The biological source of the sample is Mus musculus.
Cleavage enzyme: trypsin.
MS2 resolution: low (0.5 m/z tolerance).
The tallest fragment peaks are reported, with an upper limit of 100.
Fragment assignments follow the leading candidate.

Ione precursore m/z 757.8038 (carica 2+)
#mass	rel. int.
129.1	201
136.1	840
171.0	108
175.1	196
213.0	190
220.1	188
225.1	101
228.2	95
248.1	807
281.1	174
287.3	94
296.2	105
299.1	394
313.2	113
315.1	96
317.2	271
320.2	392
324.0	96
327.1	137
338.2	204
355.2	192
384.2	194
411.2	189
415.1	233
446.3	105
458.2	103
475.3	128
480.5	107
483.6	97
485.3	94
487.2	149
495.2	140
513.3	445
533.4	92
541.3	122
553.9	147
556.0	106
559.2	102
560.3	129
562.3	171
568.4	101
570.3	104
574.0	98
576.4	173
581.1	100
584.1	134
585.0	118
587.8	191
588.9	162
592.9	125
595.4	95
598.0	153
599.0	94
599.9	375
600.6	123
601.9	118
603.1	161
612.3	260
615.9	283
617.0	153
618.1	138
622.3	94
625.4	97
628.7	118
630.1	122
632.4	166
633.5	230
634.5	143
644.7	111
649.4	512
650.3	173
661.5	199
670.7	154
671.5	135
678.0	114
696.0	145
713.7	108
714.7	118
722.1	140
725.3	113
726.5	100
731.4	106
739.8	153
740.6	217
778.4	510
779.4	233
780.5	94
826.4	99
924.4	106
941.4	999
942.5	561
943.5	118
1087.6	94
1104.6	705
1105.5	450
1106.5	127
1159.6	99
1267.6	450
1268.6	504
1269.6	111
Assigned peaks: 175.1 [y1+ +R] | 338.2 [y2+ +Y] | 475.3 [y3+ +H] | 562.3 [y4+ +S] | 649.4 [y5+ +S] | 778.4 [y6+ +E] | 941.4 [y7+ +Y] | 1104.6 [y8+ +Y] | 1267.6 [y9+ +Y] | 248.1 [b2+ +SC(cam)] | 411.2 [b3+ +Y] | 320.2 [y2-H2O+] | 458.2 [y3-NH3+] | 924.4 [y7-NH3+] | 220.1 [a2+] | 136.1 [Y immonium] | 650.3 [y5+ isotope] | 779.4 [y6+ isotope] | 942.5 [y7+ isotope] | 1105.5 [y8+ isotope]
Plausible peptides:
1. SC(cam)YYYESSHYR (high)
Theoretical neutral mass: 1513.5932 Da
Precursor error: -0.1 ppm
Matched intensity: 40%
Bond coverage: 9 of 10
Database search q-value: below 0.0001
Protein: Peroxisome proliferator-activated receptor gamma coactivator 1-alpha (Ppargc1a, O70343)
Protein positions: 598-608
Taxon: Mus musculus